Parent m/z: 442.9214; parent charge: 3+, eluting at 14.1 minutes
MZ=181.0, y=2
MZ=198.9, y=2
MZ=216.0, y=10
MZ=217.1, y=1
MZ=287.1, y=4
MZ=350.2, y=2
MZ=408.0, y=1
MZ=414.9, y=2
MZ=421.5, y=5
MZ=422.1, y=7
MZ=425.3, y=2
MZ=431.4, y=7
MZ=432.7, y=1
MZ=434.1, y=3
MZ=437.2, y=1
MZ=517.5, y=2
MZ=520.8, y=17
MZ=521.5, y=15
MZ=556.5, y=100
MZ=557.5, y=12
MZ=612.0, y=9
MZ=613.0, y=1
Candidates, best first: {"SQAPDAVTLLRR": "good"}
Precursor error: +0.6 ppm | Precursor neutral mass: 1325.742 Da
Assigned peaks:
| m/z | ion |
|---|---|
| 556.5 | y10^2 |
| 520.8 | y9^2 |
| 216.0 | b2 |
| 287.1 | b3 |

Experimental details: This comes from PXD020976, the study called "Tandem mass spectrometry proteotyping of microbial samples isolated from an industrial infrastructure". Digestion enzyme: trypsin. Acquired on LTQ Orbitrap. Fragments were measured at unit resolution, so match them within 0.5 m/z.